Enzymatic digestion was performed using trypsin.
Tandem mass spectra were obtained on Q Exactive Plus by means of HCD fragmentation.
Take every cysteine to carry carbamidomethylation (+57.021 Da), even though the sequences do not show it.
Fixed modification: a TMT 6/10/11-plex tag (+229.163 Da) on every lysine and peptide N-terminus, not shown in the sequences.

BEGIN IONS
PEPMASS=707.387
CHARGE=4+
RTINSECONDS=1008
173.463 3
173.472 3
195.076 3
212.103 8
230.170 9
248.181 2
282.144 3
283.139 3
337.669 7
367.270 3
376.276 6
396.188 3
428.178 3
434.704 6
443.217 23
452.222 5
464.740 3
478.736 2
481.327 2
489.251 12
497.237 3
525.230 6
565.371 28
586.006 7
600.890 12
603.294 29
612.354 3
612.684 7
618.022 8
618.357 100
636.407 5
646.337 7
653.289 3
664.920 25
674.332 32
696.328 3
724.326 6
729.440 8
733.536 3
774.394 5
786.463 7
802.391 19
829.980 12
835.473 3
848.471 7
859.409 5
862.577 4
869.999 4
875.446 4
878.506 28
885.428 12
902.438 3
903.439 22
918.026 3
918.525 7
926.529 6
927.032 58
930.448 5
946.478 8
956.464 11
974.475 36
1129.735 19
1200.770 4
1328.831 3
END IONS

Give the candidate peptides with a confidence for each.
SGDNAQTAPPSNEGAAPAVEKK
Probability correct: 0.99

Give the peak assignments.
376.276 = y1; 733.536 = y2; 367.270 = y2(2+); 862.577 = y3; 481.327 = y4(2+); 1129.735 = y6; 565.371 = y6(2+); 1200.770 = y7; 600.890 = y7(2+); 636.407 = y8(2+); 1328.831 = y9; 664.920 = y9(2+); 729.440 = y10(2+); 786.463 = y11(2+); 829.980 = y12(2+); 878.506 = y13(2+); 586.006 = y13(3+); 927.032 = y14(2+); 618.357 = y14(3+); 489.251 = b3; 603.294 = b4; 674.332 = b5; 802.391 = b6; 903.439 = b7; 974.475 = b8; 869.999 = y13-NH3(2+); 918.026 = y14-H2O(2+); 918.525 = y14-NH3(2+); 885.428 = b7-H2O; 956.464 = b8-H2O; 646.337 = a5; 774.394 = a6; 875.446 = a7; 946.478 = a8; 282.144 = int(PPS); 396.188 = int(PPSN); 428.178 = int(PSNE); 525.230 = int(PPSNE); 230.170 = whole tag